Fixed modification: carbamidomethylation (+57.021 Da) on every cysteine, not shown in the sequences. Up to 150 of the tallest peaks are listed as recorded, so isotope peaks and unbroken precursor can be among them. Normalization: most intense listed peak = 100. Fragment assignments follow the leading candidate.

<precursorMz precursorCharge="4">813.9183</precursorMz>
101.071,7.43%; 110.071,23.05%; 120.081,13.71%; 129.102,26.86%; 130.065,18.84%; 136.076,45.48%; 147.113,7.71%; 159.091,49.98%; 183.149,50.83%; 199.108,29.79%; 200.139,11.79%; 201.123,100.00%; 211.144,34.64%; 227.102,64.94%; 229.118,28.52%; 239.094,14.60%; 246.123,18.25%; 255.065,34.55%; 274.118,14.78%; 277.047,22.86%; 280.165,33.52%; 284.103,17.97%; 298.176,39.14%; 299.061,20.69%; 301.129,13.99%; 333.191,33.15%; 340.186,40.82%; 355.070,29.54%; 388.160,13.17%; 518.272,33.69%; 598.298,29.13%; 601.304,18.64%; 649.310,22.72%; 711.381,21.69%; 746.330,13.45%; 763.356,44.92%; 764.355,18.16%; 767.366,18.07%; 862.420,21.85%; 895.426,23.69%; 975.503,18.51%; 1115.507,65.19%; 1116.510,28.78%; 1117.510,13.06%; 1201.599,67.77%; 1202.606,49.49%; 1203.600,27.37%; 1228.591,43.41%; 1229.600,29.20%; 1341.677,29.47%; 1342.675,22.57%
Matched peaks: 201.123 a2; 1201.599 y10; 1115.507 b10; 227.102 int. PE; 183.149 int. LP-28; 159.091 Imm-W; 1202.606 y10 isotope; 136.076 Imm-Y; 763.356 y6; 1228.591 b11; 340.186 int. IPE; 298.176 int. PLS; 211.144 int. LP; 518.272 y4; 280.165 int. PLS-18; 333.191 y2; 199.108 int. PE-28; 1341.677 b12; 1229.600 b11 isotope; 598.298 int. PLSWN; 1116.510 b10 isotope; 229.118 b2; 1203.600 y10 2nd isotope; 129.102 y1-18; 895.426 b8; 110.071 Imm-H; 649.310 y5; 1342.675 b12 isotope; 862.420 y7; 711.381 int. PLSWNI; 601.304 y10^2; 975.503 y8; 246.123 int. SW-28; 764.355 y6 isotope; 767.366 b7; 274.118 int. SW; 301.129 int. WN; 746.330 y6-17; 388.160 int. SWN; 1117.510 b10 2nd isotope; 147.113 y1; 101.071 Imm-Q
Best candidate: DILSSHNQYGILPLSWNIPELVNMGQWK (secure)
PTMs: none | Chemical formula: C149H226N38O42S | Cleavages seen: 14 of 27 | Protein's organism: Rattus norvegicus | Order taken from the database: D1-I2, L3-N7, Y9-G10, P13-I18, P19-E20, G25-Q26

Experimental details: Material from Rattus norvegicus was analysed. Sample conditions: method: nanoLC-MS/MS, data-dependent acquisition, label-free. enzyme=trypsin.